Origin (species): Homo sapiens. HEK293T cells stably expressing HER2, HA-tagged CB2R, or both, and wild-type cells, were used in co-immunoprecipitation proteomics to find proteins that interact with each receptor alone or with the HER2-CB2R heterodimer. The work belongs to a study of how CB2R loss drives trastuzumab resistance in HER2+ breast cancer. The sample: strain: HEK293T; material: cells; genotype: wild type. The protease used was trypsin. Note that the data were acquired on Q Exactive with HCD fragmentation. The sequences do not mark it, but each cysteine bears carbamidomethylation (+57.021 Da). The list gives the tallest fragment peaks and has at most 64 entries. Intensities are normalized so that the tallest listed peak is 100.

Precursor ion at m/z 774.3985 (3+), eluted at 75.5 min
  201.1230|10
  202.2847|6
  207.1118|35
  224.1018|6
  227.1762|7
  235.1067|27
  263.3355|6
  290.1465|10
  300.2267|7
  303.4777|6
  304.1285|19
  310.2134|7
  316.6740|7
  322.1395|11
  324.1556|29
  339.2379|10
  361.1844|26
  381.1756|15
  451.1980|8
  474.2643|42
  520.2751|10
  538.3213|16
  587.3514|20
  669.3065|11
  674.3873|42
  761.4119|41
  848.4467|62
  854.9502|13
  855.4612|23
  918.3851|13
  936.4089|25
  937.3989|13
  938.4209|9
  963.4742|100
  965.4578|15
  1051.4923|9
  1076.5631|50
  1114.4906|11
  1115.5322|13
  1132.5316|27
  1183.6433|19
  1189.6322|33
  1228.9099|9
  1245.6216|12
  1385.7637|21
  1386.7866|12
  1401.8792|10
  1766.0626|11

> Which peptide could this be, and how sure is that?
AYSFSGPPEPVLLDSSSILADR
Certainty: very high, 99%

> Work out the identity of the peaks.
290.1465: y2 +DR
361.1844: y3 +A
474.2643: y4 +L
587.3514: y5 +I
674.3873: y6 +S
761.4119: y7 +S
848.4467: y8 +S
963.4742: y9 +D
1076.5631: y10 +L
1189.6322: y11 +L
1385.7637: y13 +PV
854.9502: y16(2+) +PPE
235.1067: b2 +AY
322.1395: b3 +S
936.4089: b9
1132.5316: b11 +PV
1245.6216: b12 +L
304.1285: b3-H2O
451.1980: b4-H2O
918.3851: b9-H2O
207.1118: a2
201.1230: int. SI
227.1762: int. LL
310.2134: int. PVL
324.1556: int. PPE
381.1756: int. GPPE
520.2751: int. PPEPV
538.3213: int. PVLLD

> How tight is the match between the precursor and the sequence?
The error is +6.4 ppm relative to the theoretical m/z of 774.3935.

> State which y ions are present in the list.
y2, y3, y4, y5, y6, y7, y8, y9, y10, y11, y13 and y16.

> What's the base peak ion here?
What appears at m/z 963.4742 is y9, namely the last 9 residues (DSSSILADR), charge 1+.

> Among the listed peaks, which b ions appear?
b2, b3, b9, b11 and b12.